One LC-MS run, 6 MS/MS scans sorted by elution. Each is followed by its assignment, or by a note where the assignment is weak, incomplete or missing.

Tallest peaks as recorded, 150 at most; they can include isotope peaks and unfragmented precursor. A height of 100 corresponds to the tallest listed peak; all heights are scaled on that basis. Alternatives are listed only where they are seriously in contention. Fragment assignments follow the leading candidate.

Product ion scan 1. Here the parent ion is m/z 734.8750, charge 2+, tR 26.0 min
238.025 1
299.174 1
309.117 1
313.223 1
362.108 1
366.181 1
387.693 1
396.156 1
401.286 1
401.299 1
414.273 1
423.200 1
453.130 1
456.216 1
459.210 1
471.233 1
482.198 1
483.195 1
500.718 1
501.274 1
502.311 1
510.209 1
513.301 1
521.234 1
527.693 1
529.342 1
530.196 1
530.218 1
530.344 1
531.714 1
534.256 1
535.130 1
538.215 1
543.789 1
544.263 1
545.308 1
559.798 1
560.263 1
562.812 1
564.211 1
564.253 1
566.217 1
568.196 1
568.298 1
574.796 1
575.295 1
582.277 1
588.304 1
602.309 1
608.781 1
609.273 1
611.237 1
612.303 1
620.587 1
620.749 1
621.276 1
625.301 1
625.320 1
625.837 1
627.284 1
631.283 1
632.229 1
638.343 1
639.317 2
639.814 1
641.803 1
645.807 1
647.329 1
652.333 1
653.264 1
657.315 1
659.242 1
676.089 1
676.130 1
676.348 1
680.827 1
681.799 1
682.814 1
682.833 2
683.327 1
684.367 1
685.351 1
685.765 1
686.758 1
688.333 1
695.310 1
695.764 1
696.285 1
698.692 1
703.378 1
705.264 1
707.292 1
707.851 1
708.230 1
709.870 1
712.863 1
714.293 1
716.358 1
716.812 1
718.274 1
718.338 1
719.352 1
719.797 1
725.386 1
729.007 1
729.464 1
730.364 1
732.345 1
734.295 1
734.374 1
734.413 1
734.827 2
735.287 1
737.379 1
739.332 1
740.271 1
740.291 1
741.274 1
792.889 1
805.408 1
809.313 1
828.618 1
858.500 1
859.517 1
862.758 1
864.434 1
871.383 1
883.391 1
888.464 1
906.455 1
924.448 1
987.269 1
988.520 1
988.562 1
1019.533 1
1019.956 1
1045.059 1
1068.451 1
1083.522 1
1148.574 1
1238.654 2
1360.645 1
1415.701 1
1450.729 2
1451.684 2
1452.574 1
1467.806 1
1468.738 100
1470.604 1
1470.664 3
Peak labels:
mz,ion
401.29,y3
529.34,y4
729.46,y6
858.50,y7
562.81,y9^2
1238.65,y10
482.20,b4
611.24,b5
740.29,b6
1068.45,b9
809.31,b7-H2O
582.28,b10-H2O^2
639.32,b11-NH3^2
1468.74,prec
639.81,b11-NH3^2 isotope
First choice: TENHEESIQILR
Estimated confidence: low

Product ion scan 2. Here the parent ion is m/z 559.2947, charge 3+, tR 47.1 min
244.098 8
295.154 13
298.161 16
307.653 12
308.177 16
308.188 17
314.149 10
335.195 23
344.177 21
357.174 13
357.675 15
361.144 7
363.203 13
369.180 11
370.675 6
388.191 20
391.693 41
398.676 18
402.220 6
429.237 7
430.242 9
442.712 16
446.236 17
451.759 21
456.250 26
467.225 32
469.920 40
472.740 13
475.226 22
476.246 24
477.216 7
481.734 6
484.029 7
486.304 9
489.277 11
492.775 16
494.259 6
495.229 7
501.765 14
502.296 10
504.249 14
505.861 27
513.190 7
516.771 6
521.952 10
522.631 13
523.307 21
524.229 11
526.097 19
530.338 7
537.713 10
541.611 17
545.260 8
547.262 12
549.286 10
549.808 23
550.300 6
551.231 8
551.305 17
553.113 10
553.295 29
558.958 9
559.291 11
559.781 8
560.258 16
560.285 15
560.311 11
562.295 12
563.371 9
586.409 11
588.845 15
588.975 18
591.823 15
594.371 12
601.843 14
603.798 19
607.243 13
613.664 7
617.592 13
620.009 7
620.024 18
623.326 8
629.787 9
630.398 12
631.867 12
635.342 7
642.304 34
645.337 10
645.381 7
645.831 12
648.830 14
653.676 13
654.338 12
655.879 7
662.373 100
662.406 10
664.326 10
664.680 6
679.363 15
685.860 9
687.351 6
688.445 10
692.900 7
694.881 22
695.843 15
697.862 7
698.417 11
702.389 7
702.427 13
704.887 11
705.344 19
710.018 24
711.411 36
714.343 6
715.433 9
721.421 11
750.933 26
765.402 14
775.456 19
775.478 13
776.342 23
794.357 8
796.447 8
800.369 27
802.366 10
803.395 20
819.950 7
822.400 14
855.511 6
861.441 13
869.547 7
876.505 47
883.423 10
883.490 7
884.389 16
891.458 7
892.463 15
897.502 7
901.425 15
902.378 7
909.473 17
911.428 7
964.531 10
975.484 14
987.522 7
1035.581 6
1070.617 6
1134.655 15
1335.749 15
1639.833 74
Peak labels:
mz,ion
335.20,y3
549.29,y5
662.37,y6
775.46,y7
876.51,y8
495.23,b5
642.30,b6
357.17,b7^2
800.37,b8
901.43,b9
645.34,y6-NH3
430.24,y8-NH3^2
477.22,b5-H2O
884.39,b9-NH3
553.30,prec-H2O^3
559.29,prec^3
First choice: NHGSVFASTIIDVTSK
Estimated confidence: high
Precursor mass error: +2.7 ppm
Bonds covered: 8 of 15
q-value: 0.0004

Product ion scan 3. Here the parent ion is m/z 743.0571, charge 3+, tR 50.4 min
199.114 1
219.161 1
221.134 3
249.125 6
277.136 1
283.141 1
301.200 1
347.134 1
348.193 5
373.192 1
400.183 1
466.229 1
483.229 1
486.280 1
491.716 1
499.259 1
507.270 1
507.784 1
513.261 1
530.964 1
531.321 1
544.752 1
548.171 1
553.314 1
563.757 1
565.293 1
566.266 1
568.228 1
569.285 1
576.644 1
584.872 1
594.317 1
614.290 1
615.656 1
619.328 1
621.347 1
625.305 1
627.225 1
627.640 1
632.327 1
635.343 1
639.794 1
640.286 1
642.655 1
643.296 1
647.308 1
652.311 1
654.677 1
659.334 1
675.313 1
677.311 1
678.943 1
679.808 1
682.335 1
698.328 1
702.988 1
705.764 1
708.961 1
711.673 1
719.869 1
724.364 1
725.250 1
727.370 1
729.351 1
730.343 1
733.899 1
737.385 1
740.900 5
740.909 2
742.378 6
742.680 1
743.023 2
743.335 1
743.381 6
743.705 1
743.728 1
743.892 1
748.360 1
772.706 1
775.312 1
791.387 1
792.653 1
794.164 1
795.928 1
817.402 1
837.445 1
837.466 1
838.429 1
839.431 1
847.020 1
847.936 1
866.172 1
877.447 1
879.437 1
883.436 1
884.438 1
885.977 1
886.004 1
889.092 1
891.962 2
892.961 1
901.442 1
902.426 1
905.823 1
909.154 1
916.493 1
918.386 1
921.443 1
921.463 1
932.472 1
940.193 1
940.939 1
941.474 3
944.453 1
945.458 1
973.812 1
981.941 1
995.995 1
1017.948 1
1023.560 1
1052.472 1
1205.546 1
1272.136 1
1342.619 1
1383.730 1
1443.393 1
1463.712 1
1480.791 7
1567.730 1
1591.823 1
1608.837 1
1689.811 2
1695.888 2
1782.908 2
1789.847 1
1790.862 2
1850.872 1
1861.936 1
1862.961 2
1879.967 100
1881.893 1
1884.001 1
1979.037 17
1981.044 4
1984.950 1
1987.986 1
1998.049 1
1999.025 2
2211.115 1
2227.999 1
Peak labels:
mz,ion
553.31,y4
837.47,y7
1383.73,y12
1480.79,y13
740.90,y13^2
1608.84,y14
1695.89,y15
1782.91,y16
891.96,y16^2
1879.97,y17
1979.04,y18
249.13,b2
348.19,b3
901.44,b9
1591.82,y14-NH3
795.93,y14-H2O^2
729.35,b7-H2O
730.34,b7-NH3
883.44,b9-H2O
737.39,prec-NH3^3
283.14,internal QPG
400.18,internal PSSQ
884.44,b9-H2O isotope
First choice: TFVPSSQPGQFTLGNIKSYR
Estimated confidence: high
Precursor mass error: +2.8 ppm
Bonds covered: 10 of 19
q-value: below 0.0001

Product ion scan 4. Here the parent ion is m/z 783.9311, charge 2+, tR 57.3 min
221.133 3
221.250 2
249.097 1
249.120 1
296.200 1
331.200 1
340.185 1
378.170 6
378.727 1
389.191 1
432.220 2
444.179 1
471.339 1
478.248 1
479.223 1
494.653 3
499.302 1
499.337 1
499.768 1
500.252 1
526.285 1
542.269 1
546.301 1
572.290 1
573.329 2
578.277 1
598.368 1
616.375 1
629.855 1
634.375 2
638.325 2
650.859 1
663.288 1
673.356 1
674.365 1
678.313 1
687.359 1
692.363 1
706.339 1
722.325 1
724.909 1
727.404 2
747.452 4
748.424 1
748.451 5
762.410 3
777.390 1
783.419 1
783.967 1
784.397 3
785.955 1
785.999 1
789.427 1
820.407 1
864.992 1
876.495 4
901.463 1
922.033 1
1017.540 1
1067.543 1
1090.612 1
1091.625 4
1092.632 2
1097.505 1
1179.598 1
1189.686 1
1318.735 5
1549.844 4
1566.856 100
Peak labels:
mz,ion
747.45,y6
876.50,y7
1090.61,y9
1189.69,y10
1318.74,y11
249.12,b2
378.17,b3
578.28,b5
820.41,b7
650.86,y11-H2O^2
673.36,b6-H2O
1566.86,prec
674.37,b6-H2O isotope
First choice: TFEVTLEPLSFKR
Estimated confidence: high
Precursor mass error: +1.5 ppm
Bonds covered: 6 of 12
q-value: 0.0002

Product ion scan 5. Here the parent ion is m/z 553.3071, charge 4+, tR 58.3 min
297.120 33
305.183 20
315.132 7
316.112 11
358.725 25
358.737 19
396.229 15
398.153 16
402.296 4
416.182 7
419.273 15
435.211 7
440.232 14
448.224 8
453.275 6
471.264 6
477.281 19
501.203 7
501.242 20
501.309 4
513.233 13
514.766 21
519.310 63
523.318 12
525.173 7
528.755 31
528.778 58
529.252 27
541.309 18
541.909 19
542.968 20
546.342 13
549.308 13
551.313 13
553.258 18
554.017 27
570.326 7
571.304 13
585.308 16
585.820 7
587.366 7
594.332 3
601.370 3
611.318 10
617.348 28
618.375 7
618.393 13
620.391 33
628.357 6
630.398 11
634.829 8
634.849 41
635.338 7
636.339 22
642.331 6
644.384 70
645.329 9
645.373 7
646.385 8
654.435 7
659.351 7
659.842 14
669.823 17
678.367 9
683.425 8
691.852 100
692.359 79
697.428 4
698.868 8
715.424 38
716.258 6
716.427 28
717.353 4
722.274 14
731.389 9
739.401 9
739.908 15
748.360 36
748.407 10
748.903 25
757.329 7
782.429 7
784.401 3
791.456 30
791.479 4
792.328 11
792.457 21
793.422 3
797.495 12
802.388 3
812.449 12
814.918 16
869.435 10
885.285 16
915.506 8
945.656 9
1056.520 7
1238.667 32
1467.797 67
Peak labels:
mz,ion
305.18,y3
519.31,y5
618.38,y6
715.42,y7
646.39,y13^2
570.33,b5
1056.52,b9
528.76,b9^2
585.31,b10^2
634.83,b11^2
691.85,b13^2
748.41,b14^2
501.31,y5-H2O
697.43,y7-H2O
812.45,y16-NH3^2
739.40,b14-H2O^2
529.25,b9^2 isotope
692.36,b13^2 isotope
716.43,y7 isotope
739.91,b14-H2O^2 isotope
First choice: VQVKDSFDHLVGGIPVTLSAK
Estimated confidence: very high
Precursor mass error: -5.1 ppm
Bonds covered: 10 of 20
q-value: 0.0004

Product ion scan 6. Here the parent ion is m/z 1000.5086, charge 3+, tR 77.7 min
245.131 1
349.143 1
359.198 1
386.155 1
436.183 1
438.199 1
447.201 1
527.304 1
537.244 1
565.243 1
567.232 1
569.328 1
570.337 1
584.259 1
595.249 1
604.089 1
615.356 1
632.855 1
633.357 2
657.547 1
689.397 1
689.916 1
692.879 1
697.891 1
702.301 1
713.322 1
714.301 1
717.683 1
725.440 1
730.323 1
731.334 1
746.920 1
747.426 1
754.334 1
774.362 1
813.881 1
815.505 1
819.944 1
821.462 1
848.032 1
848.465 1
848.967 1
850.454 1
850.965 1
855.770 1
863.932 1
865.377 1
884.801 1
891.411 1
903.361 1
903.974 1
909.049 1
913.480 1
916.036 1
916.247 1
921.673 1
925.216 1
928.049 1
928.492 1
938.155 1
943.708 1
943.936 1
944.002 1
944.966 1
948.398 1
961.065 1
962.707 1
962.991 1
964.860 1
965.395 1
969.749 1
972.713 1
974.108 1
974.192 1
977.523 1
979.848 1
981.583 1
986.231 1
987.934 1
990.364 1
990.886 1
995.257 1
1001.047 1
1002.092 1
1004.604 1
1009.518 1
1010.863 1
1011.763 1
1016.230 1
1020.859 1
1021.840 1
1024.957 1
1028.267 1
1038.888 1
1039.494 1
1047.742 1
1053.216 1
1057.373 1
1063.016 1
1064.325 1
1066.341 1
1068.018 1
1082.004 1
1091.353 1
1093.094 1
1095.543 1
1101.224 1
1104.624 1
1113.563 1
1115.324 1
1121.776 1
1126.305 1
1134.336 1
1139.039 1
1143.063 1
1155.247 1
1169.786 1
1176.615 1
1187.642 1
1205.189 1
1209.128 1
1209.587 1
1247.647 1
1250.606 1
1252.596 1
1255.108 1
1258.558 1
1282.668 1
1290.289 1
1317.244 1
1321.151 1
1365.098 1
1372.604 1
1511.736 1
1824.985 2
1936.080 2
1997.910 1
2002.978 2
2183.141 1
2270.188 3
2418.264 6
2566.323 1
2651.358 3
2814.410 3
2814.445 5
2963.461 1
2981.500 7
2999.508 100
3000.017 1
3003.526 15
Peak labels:
mz,ion
359.20,y3
569.33,y5
725.44,y6
527.30,y9^2
632.86,y11^2
689.40,y12^2
819.94,y14^2
848.47,y15^2
2183.14,y19
2270.19,y20
1209.13,y21^2
1282.67,y22^2
2651.36,y23
2814.45,y24
436.18,b4
730.32,b6
1321.15,b23^2
903.97,y16-NH3^2
565.24,b5-H2O
2999.51,prec
633.36,y11^2 isotope
848.97,y15^2 isotope
First choice: GQYSFFSM[Oxidation]VIQGFNLPNSQIRPLPDK
Estimated confidence: low

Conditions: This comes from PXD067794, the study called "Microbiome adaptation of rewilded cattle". The sample comes from Bos taurus. The study examines the gut microbiome of a herd of rewilded cattle foraging on forest plants, grasses and seaweeds, using metagenomics, metaproteomics and plant DNA sequencing. Faecal samples from one collection period were analysed by metaproteomics to see which forages are digested and how microbial functions look. The sample: material: feces; setting: rewilded free-ranging herd, forest and coastal foraging; extract: microbial cell protein, in-gel tryptic digest. Digestion enzyme: trypsin. Instrument for these spectra: timsTOF Pro.